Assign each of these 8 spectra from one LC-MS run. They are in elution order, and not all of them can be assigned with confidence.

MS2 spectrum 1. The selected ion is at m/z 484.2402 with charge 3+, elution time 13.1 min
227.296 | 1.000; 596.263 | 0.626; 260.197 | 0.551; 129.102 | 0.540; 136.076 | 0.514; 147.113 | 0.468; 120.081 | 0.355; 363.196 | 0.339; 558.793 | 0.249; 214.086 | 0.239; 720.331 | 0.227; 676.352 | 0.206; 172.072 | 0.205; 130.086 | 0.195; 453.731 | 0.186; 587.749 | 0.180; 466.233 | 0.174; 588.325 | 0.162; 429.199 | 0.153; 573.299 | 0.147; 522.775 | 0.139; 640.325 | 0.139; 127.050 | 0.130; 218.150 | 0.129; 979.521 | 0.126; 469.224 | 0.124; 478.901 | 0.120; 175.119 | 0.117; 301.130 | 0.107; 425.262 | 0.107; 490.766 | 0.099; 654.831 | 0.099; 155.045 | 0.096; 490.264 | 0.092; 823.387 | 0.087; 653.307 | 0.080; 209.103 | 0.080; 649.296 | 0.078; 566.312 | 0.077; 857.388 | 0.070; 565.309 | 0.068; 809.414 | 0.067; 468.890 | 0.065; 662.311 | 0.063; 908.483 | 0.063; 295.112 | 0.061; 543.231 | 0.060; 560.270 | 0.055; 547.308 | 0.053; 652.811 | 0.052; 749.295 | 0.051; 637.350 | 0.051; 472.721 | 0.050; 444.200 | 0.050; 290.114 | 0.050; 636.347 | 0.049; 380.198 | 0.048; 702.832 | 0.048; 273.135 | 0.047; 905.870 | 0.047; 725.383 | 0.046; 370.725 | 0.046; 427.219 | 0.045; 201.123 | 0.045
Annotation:
  147.113 y1
  260.197 y2
  809.414 y6
  908.483 y7
  979.521 y8
  490.264 y8++
  640.325 y10++
  427.219 y10+++
  172.072 b2
  543.231 b5
  596.263 b10++
  652.811 b11++
  129.102 y1-H2O
  130.086 y1-NH3
  155.045 b2-NH3
  301.130 b3-H2O
  472.721 b8-NH3++
  587.749 b10-NH3++
  120.081 immonium F
  136.076 immonium Y
  490.766 y8++ isotope
  653.307 b11++ isotope
Matches:
* GNFH[Oxidation]AVYRDDLK [tentative]
Observed mass: 1449.699 Da

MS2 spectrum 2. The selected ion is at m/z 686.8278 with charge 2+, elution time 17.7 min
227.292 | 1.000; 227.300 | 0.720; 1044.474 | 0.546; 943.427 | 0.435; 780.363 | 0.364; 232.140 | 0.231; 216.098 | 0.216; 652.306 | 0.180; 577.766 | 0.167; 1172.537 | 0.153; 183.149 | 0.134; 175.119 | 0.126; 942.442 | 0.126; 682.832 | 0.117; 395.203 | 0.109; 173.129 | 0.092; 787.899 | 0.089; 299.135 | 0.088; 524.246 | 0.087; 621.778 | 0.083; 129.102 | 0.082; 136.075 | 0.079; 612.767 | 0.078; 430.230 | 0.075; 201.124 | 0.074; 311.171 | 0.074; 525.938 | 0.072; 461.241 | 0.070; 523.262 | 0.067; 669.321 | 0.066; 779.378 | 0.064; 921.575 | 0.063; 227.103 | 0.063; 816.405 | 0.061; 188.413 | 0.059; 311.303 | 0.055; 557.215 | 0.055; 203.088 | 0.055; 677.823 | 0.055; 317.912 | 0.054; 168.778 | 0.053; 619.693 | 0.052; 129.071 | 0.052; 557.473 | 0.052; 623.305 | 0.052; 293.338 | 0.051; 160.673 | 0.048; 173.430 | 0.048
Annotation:
  175.119 y1
  232.140 y2
  395.203 y3
  523.262 y4
  652.306 y5
  780.363 y6
  943.427 y7
  1044.474 y8
  1172.537 y9
  201.124 b2
  430.230 b4
  577.766 y9-H2O++
  621.778 y10-NH3++
  311.171 b3-H2O
  173.129 a2
  677.823 parent-H2O++
  216.098 int. SQ
  136.075 immonium Y
Matches:
* ISQTYQQ[Deamidated]QYGR [tentative]
* ISQTYQQQ[Deamidated]YGR [tentative]
Protein match: Annexin A4 (ANXA4, P09525)
Location: 124-134
Observed mass: 1371.641 Da

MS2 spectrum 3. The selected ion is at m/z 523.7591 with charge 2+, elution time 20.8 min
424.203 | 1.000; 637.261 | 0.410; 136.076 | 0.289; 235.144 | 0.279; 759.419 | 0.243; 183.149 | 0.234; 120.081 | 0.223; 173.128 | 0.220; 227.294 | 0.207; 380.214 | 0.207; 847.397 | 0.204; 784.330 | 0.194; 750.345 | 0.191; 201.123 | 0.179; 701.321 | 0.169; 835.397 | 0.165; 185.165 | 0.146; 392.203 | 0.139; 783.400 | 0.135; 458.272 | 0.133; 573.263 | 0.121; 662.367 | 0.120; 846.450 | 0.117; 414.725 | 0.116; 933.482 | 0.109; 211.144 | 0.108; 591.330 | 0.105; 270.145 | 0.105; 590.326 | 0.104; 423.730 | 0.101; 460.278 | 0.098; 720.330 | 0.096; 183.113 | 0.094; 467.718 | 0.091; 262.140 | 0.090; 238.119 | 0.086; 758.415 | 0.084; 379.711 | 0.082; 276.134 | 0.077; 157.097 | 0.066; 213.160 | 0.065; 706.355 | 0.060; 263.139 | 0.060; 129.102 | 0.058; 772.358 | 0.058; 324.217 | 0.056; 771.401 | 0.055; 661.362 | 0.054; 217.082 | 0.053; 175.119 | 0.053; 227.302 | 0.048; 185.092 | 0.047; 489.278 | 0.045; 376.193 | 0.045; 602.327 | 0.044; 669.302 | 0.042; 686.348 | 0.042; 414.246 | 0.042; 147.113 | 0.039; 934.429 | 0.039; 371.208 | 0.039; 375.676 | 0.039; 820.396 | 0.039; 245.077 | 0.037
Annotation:
  175.119 y1
  602.327 y5
  245.077 b2
  573.263 b5
  217.082 a2
Matches:
* DESLQVAER [doubtful]
* DEWRRER [doubtful]
Observed mass: 1045.504 Da

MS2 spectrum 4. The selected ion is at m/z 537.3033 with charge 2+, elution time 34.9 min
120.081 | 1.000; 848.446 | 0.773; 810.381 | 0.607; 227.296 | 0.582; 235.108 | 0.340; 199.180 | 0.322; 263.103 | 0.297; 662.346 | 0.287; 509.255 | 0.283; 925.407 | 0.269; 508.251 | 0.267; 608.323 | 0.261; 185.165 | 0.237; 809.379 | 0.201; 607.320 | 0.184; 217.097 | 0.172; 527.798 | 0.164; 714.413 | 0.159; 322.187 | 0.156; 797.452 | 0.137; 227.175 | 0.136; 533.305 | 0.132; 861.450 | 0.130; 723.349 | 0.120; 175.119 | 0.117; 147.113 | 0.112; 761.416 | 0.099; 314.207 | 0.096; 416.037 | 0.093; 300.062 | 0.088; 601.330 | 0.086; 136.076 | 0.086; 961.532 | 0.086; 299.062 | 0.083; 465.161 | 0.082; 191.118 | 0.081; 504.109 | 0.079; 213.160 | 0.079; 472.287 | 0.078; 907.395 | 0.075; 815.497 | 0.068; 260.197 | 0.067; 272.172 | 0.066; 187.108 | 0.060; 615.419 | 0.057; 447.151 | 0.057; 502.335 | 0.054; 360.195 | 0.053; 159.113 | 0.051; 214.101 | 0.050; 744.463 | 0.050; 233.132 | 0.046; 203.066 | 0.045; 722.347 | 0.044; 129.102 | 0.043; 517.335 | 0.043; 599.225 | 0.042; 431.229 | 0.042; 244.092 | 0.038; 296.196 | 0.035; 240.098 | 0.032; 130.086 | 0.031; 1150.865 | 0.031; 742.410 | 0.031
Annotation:
  175.119 y1
  272.172 y2
  472.287 y4
  601.330 y5
  714.413 y6
  861.450 y7
  431.229 y7++
  213.160 b2
  360.195 b3
  797.452 y7-CH4SO
  296.196 b3-CH4SO
  185.165 a2
Matches:
* LVM[Oxidation]LETVPR [fairly confident]
Monoisotopic mass: 1072.5951 Da
Observed mass: 1072.592 Da

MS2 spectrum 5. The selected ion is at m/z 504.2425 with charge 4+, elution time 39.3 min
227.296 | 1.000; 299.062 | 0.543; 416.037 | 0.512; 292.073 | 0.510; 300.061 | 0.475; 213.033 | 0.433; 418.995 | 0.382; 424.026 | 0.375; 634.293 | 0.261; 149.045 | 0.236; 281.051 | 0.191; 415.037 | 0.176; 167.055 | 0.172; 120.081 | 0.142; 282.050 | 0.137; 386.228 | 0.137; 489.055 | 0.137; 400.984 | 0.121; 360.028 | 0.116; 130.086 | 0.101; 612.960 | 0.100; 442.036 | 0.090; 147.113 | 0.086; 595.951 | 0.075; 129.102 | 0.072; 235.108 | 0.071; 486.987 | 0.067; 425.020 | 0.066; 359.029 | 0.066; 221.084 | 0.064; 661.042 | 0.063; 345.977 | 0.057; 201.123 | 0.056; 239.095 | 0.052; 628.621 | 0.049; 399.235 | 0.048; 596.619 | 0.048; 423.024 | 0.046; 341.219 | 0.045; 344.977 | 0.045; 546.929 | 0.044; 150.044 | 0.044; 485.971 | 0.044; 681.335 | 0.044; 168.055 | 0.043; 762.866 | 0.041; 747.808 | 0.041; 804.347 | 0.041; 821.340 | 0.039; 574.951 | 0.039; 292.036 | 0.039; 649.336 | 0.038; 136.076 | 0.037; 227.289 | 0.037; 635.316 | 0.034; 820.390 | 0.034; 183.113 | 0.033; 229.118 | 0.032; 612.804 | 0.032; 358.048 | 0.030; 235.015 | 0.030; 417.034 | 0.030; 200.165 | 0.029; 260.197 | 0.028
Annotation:
  147.113 y1
  260.197 y2
  612.804 y10++
  681.335 y11++
  762.866 y12++
  546.929 y13+++
  595.951 y14+++
  634.293 y15+++
  229.118 b2
  804.347 b13++
  129.102 y1-H2O
  130.086 y1-NH3
  649.336 y11-CH4SO++
  201.123 a2
  120.081 immonium F
  136.076 immonium Y
Matches:
* LDFNYHRQEGM[Oxidation]EAFLK [fairly confident]
Monoisotopic mass: 2012.9414 Da
Protein match: Carboxypeptidase M (CPM, P14384)
Location: 18-33
Observed mass: 2012.941 Da

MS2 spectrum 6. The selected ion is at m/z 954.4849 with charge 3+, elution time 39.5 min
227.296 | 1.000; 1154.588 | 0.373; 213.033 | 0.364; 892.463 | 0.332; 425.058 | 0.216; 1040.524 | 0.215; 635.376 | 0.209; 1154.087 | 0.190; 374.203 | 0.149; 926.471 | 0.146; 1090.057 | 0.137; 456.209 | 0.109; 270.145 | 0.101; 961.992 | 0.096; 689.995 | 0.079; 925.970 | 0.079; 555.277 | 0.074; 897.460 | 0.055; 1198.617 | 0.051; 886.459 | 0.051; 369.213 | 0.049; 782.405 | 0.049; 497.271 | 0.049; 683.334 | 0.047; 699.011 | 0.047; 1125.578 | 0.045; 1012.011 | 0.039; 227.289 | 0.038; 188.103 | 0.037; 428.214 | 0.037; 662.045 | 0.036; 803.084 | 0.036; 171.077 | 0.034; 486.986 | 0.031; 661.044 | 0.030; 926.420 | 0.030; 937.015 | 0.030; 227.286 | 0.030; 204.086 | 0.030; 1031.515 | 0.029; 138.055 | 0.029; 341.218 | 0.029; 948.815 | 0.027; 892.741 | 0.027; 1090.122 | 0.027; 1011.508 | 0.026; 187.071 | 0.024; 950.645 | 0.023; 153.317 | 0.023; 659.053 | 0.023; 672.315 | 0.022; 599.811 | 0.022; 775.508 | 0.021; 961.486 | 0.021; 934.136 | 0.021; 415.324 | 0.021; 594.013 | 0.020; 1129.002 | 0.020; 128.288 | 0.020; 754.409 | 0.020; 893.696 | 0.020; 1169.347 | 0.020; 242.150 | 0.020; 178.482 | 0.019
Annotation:
  374.203 y4
  1198.617 y13
  599.811 y13++
  897.460 y20++
  925.970 y21++
  961.486 y22++
  1012.011 y23++
  1040.524 y24++
  1090.057 y25++
  1125.578 y26++
  1154.087 y27++
  892.463 y31+++
  187.071 b2
  456.209 b5
  555.277 b6
  683.334 b8
  782.405 b9
  1011.508 b12
  1031.515 y24-H2O++
  428.214 a5
  754.409 a9
  948.815 parent-NH3+++
  242.150 int. AGI
  270.145 int. P[Oxidation]GV
  369.213 int. P[Oxidation]GVV
  497.271 int. P[Oxidation]GVVGA
  926.471 y21++ isotope
  1154.588 y27++ isotope
Matches:
* GEP[Oxidation]GVVGAVGTAGPSGPSGLP[Oxidation]GERGAAGIP[Oxidation]GGK [tentative]
Observed mass: 2860.433 Da

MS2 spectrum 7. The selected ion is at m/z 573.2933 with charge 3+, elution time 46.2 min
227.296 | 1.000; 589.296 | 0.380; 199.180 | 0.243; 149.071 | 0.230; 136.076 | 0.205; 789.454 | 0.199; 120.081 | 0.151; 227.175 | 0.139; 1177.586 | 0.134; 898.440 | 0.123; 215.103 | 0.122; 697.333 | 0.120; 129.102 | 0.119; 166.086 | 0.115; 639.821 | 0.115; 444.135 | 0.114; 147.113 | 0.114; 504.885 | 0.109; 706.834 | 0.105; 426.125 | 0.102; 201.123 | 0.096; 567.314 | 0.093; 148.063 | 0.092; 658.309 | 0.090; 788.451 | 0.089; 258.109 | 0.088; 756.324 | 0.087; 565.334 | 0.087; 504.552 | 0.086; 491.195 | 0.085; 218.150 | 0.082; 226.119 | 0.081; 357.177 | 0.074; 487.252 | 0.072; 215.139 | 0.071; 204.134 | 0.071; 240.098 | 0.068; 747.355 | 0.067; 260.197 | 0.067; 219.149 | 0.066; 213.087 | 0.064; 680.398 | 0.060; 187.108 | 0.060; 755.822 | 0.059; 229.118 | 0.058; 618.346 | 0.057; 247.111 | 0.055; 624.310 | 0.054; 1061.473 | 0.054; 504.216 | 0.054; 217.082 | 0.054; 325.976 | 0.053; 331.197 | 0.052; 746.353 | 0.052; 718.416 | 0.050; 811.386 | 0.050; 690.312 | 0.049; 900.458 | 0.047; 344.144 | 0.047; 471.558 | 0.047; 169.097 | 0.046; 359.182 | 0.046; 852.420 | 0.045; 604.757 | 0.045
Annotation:
  147.113 y1
  218.150 y2
  898.440 y8
  1061.473 y9
  604.757 y10++
  746.353 y13++
  227.175 b2
  129.102 y1-H2O
  201.123 y2-NH3
  199.180 a2
  136.076 immonium Y
Matches:
* LILGLM[Oxidation]M[Dioxidation]PPAHYDAK [tentative]
Observed mass: 1716.858 Da

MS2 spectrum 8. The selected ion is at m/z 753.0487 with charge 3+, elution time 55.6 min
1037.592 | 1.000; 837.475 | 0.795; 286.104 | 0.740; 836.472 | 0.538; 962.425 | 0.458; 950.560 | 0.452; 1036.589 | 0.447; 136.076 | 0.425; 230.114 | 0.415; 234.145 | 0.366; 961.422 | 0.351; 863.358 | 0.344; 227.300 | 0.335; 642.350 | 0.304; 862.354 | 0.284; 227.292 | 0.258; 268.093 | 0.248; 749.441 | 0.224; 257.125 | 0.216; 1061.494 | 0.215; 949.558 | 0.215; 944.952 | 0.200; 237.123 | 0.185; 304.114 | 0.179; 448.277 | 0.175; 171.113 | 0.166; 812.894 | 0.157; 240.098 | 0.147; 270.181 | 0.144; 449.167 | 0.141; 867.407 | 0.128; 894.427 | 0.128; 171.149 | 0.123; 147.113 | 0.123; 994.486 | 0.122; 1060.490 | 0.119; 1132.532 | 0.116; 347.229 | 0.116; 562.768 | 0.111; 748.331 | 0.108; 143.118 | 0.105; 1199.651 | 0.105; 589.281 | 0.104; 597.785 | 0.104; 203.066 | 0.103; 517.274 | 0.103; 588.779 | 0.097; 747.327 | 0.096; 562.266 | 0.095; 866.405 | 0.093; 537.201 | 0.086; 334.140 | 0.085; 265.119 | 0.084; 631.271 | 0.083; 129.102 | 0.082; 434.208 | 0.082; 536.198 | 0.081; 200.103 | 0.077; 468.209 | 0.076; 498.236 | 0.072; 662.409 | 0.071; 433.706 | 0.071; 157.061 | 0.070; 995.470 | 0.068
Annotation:
  147.113 y1
  234.145 y2
  812.894 y14++
  894.427 y15++
  944.952 y16++
  994.486 y17++
  171.113 b2
  270.181 b3
  129.102 y1-H2O
  143.118 a2
  136.076 immonium Y
Matches:
* VAVVTYNN[Deamidated]EVTTEIRFADSK [tentative]
* VAVVTYN[Deamidated]NEVTTEIRFADSK [tentative]
Protein match: Collagen alpha-3(VI) chain (COL6A3, P12111)
Location: 2445-2464
Observed mass: 2256.124 Da

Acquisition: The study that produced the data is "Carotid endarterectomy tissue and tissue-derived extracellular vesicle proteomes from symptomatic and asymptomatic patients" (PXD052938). The sample was taken from Homo sapiens. Carotid endarterectomy specimens from symptomatic and asymptomatic patients were dissected into the maximally diseased plaque zone and adjacent marginal zones. Extracellular vesicles were isolated from each region and profiled by label-free proteomics alongside a subset of intact tissues. The aim is to see how the plaque vesicle proteome differs by symptom status and tissue region. Proteins were digested with trypsin. MS/MS on Orbitrap Exploris 480, fragmentation by HCD.